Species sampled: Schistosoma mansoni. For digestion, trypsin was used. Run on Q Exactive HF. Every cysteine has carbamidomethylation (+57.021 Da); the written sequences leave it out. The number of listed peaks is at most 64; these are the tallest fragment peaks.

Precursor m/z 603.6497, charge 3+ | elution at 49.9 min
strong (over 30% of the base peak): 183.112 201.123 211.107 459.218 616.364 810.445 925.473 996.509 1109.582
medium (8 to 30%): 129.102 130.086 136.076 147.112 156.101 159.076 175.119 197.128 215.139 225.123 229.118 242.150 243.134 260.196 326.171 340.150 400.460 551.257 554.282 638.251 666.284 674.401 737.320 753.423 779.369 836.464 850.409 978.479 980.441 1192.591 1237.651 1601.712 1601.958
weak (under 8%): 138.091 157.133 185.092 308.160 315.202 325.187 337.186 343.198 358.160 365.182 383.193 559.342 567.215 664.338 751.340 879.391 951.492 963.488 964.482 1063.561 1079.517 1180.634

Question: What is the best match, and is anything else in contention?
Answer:
1. EVELTGALADGHGAEVLK (prob. 99%)

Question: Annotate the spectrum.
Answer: 129.102 y1-H2O, 130.086 y1-NH3, 147.112 y1, 159.076 int TG, 197.128 int LT-H2O, 201.123 a2, 211.107 b2-H2O, 215.139 int LT, 225.123 int EL-H2O, 229.118 b2, 242.150 int GAL, 243.134 int EL, 260.196 y2, 340.150 b3-H2O, 343.198 int LTGA, 358.160 b3, 554.282 b5-H2O, 559.342 y5, 616.364 y6, 753.423 y7, 810.445 y8, 925.473 y9, 996.509 y10, 1180.634 y12, 1237.651 y13

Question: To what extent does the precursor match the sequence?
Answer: Since the calculated m/z is 603.6511, the error works out to -2.4 ppm.

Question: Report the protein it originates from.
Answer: Protein kinase (A0A3Q0KIA3), residues 195 to 212.

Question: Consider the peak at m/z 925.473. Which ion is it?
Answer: The ion y9 accounts for m/z 925.473: the last 9 residues (DGHGAEVLK), charge 1+.